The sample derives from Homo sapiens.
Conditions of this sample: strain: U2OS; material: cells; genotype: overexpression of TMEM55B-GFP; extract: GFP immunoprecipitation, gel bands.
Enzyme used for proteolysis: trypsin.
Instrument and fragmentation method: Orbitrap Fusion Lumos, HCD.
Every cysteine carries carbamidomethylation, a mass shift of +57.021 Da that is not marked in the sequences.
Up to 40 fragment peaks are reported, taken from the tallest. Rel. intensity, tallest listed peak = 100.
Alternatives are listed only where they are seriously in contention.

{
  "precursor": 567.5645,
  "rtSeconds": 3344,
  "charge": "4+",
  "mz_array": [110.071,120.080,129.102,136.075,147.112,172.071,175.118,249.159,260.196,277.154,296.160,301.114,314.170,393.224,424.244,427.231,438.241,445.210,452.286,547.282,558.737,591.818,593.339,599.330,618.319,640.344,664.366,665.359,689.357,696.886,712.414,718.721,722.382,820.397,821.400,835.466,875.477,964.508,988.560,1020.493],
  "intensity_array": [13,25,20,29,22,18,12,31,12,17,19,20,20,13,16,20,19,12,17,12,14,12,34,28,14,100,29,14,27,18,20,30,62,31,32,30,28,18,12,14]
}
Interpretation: IYKGHLYLPGMDHAQLVAIK (good)
Formula: C106H167N27O26S
Order not fixed by the main ion series: K3-H5, G10-A18
Assignments: imm H at 110.071, y1-H2O at 129.102, imm Y at 136.075, y1 at 147.112, a2 at 249.159, y2 at 260.196, b2 at 277.154, y12+++ at 427.231, b7++ at 438.241, y11++ at 591.818, b5 at 599.330, y12++ at 640.344, y18+++ at 664.366, y13++ at 696.886, b6 at 712.414, y19+++ at 718.721, b7 at 875.477, b8 at 988.560